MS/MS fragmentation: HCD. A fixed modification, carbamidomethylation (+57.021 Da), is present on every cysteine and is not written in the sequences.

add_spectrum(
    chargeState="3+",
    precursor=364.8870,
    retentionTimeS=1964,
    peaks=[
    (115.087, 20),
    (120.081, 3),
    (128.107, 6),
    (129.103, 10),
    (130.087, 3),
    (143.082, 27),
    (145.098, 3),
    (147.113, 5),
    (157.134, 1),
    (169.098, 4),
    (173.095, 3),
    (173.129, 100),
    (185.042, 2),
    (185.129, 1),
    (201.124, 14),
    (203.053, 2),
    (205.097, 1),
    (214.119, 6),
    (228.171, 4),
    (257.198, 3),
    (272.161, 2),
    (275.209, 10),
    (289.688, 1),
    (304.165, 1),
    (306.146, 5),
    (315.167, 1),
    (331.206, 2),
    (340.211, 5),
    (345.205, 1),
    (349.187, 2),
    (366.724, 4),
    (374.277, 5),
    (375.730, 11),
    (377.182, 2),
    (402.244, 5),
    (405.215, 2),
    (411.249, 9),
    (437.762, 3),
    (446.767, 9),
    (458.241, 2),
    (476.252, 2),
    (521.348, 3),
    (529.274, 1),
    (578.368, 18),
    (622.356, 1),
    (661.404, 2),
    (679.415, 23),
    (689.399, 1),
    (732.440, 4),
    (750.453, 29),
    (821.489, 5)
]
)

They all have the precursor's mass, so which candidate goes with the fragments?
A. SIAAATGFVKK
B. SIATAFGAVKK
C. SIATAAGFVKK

Chosen: A (SIAAATGFVKK).

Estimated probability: 99%
Marked peaks: 173.13 a2; 750.45 y7; 143.08 internal-AA; 679.42 y6; 115.09 internal-AA-28; 578.37 y5; 201.12 b2; 375.73 y7^2+; 129.10 y1-18; 275.21 y2; 446.77 y9^2+; 411.25 y8^2+; 214.12 internal-AAA; 821.49 y8; 306.15 internal-TGF; 340.21 y6^2+; 147.11 y1; 374.28 y3; 402.24 y8-18^2+; 366.72 y7-18^2+; 228.17 internal-VK; 732.44 y7-18; 437.76 y9-18^2+; 120.08 F immonium; 521.35 y4; 130.09 y1-17; 257.20 y2-18; 377.18 internal-ATGF; 405.22 internal-TGFV; 331.21 y6-18^2+; 661.40 y6-18; 272.16 b3; 304.17 internal-GFV; 185.13 internal-IA; 205.10 internal-GF; 289.69 y5^2+; 315.17 internal-AAAT; 157.13 internal-IA-28